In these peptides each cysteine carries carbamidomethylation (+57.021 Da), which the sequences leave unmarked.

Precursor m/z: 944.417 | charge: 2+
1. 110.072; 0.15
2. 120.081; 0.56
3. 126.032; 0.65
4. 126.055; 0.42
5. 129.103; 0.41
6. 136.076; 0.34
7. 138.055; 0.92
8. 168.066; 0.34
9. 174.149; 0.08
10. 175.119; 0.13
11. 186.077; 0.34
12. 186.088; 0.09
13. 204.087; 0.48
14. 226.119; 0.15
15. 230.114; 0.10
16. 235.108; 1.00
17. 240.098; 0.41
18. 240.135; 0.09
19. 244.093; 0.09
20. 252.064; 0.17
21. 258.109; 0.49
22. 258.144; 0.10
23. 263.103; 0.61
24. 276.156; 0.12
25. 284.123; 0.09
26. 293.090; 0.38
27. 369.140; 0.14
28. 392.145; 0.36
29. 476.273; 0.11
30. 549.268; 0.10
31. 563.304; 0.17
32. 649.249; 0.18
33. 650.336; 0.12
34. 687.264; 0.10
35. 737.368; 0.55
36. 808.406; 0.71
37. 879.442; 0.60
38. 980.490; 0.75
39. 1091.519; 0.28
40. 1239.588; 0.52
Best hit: DFEQEM[+15.9949]QTAAASSSLEK 90%
Formula: C77H122N20O33S
Calculated monoisotopic mass: 1886.8204 Da
Intensity explained: 33%
Cleavages seen: 7 of 16
Stretches of unproven order: D1-F2, Q4-E5, M6-A11, S14-L15, E16-K17
Marked peaks: imm F (120.081), y1-H2O (129.103), internal AAS (230.114), a2 (235.108), y2-H2O (258.144), b2 (263.103), y2 (276.156), b3 (392.145), y4 (476.273), y5 (563.304), b5 (649.249), y6 (650.336), y12 (1239.588)

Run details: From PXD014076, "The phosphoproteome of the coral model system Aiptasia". Organism: Exaiptasia diaphana. Recorded for this sample: material: whole anemones; extract: TiO2 phosphopeptide enrichment after high pH fractionation. Proteins were digested with trypsin. Fragment m/z values are singly charged equivalents where a charge could be assigned, and as recorded otherwise.